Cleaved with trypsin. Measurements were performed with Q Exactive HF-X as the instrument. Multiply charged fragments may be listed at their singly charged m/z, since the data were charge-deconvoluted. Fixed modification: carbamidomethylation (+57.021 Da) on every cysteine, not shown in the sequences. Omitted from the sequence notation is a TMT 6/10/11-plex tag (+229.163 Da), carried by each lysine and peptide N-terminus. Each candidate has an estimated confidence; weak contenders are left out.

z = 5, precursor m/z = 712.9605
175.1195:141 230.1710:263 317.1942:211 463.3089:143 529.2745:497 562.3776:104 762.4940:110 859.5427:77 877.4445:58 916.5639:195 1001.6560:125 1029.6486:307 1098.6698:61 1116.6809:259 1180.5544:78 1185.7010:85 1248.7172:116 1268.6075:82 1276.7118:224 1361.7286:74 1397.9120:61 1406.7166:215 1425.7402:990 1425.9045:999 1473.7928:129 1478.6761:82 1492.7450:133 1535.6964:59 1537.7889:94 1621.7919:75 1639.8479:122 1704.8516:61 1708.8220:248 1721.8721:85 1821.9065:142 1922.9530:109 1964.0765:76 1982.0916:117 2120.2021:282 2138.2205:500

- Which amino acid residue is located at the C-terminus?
  Arginine (R).

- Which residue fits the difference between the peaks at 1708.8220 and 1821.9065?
  The gap is 113.0845, which matches leucine or isoleucine (L/I), residue mass 113.0841.

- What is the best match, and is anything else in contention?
  TNGKGISCM[+15.9949]NTTLSESPFKCDPDAAR
Probability correct: 0.99
Runners-up: none

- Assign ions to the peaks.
  175.1195 is y1, 230.1710 is tag ion, 317.1942 is y3, 529.2745 is y5, 859.5427 is b4, 877.4445 is internal PFKCD, 916.5639 is b5, 1001.6560 is a6, 1029.6486 is b6, 1098.6698 is b7-H2O, 1116.6809 is b7, 1248.7172 is a8, 1276.7118 is b8, 1406.7166 is b9-NH3, 1473.7928 is b10-CH4SO, 1492.7450 is y11, 1537.7889 is b10, 1621.7919 is y12, 1708.8220 is y13, 1721.8721 is b12-H2O, 1821.9065 is y14, 1922.9530 is y15